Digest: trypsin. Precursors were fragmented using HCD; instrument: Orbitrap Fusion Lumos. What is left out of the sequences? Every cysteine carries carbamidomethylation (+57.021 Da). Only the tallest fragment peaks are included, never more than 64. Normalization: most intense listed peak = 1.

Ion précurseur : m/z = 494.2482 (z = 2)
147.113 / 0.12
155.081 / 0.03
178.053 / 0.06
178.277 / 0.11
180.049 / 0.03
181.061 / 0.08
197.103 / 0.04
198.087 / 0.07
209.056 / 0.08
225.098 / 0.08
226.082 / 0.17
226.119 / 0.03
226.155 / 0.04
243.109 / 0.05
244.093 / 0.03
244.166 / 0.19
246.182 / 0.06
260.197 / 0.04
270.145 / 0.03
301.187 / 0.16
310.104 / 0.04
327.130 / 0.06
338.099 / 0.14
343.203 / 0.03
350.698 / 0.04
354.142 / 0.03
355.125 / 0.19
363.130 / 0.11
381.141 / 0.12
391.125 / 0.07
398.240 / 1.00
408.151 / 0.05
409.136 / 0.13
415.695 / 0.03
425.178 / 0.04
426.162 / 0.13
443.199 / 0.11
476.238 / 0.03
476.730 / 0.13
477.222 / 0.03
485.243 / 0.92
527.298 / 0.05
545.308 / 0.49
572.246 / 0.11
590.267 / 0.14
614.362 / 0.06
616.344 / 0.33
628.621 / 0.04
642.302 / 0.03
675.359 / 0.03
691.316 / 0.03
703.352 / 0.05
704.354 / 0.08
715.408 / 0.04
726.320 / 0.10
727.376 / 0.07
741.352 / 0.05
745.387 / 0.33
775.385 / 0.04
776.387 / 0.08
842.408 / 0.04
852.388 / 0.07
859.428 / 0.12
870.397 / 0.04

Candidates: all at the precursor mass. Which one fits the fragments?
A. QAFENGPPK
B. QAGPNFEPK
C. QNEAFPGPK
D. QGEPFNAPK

QNEAFPGPK, listed as C.

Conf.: secure, 99%
Peak labels: 147.113 [y1]; 155.081 [internal PG]; 225.098 [b2-H2O]; 226.082 [b2-NH3]; 226.155 [y2-H2O]; 243.109 [b2]; 244.093 [internal NE]; 244.166 [y2]; 301.187 [y3]; 354.142 [b3-H2O]; 355.125 [b3-NH3]; 398.240 [y4]; 425.178 [b4-H2O]; 426.162 [b4-NH3]; 485.243 [p-H2O^2]; 545.308 [y5]; 572.246 [b5-H2O]; 616.344 [y6]; 726.320 [b7-H2O]; 727.376 [y7-H2O]; 745.387 [y7]; 842.408 [y8-NH3]; 859.428 [y8]